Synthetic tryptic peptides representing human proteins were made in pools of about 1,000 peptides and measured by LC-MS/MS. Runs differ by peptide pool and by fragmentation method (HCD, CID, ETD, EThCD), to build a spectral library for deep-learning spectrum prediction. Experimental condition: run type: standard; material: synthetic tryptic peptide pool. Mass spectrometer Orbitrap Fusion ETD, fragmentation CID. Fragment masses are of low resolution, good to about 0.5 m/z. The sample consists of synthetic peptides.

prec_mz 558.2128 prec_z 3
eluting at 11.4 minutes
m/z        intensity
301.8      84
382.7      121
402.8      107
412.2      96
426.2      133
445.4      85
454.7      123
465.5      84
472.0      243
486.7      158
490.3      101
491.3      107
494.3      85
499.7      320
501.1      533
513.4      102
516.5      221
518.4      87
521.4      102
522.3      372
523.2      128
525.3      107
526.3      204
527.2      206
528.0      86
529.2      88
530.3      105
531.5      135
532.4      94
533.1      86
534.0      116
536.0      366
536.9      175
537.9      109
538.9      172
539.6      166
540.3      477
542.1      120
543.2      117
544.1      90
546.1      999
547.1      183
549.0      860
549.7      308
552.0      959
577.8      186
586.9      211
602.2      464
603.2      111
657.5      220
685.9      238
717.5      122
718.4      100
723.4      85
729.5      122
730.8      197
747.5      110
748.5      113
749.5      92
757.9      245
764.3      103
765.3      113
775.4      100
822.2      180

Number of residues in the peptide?
A total of 14 residues.

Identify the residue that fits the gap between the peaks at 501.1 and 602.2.
A residue mass of 101.0, that of threonine (T), matches the observed gap of 101.1.

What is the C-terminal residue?
Cysteine, written C.

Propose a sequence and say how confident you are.
ASC[Carbamidomethyl]RC[Carbamidomethyl]ESGYTGQHC[Carbamidomethyl] (prob. 0.99)

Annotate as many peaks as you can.
y4 = 501.1; y5 = 602.2; y6 = 765.3; y7 = 822.2; y12++ = 757.9; b6 = 764.3; b8++ = 454.7; b9++ = 536.0; b10++ = 586.9; y5 13C = 603.2

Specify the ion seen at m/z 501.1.
Assignment for m/z 501.1: y4, i.e. the last 4 residues (GQHC), charge 1+.

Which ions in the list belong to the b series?
b6, b8, b9 and b10.

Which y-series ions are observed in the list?
y4, y5, y6, y7 and y12.